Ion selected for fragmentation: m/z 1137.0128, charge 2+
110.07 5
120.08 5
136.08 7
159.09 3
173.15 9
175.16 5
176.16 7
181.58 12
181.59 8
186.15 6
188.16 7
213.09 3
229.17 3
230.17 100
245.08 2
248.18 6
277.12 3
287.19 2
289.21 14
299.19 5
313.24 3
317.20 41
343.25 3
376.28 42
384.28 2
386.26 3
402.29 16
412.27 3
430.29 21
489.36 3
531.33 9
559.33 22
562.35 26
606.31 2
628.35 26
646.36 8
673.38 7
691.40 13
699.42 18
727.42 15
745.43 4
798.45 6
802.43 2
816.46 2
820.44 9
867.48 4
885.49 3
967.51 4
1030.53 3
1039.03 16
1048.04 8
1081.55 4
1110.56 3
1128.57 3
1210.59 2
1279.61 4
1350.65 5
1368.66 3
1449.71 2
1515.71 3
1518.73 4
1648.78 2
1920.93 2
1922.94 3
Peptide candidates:
#1 (tmt)-SIES(ph)VAS(ph)ENFEEWK(tmt) (99%)
Mods: a TMT 6/10/11-plex tag on the N-terminus, phosphorylation on S4, phosphorylation on S7 and a TMT 6/10/11-plex tag on K14 | Formula: C89[13C]8H149N19[15N]2O37P2 | Calculated mass: 2272.0108 Da | Mass error: +0.1 ppm | Cleavages seen: 10 of 13 | Source protein: Uncharacterized protein (PF3D7_0714200, Q8IBV5) | Residues: 692-705 | Stretches of unproven order: S4-S7
Marked peaks:
120.08	Imm-F
159.09	Imm-W
230.17	intact tag
277.12	internal-FE
289.21	a1
317.20	b1
376.28	y1
402.29	a2
412.27	b2-H2O
430.29	b2
531.33	a3
559.33	b3
562.35	y2
628.35	b4-H3PO4
673.38	y3-H2O
691.40	y3
727.42	b5-H3PO4
798.45	b6-H3PO4
802.43	y4-H2O
820.44	y4
967.51	y5
1081.55	y6
1210.59	y7
1279.61	y8-H3PO4
1350.65	y9-H3PO4
1449.71	y10-H3PO4

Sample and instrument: Organism(s): Plasmodium falciparum 3D7. Recorded for this sample: strain: 3D7 DiCre PP7-HA:loxP; material: schizonts (saponin-lysed parasite pellet); medium: RPMI 1640 with Albumax II in human erythrocytes; extract: SMOAC phosphopeptide enrichment, basic reversed-phase fractionation; tmt channels: vehicle (DMSO) vs rapamycin-induced PP7 disruption, 5 each; fraction: fraction 4. The peptides result from digestion with trypsin. Fragmentation: HCD; instrument: Orbitrap Eclipse.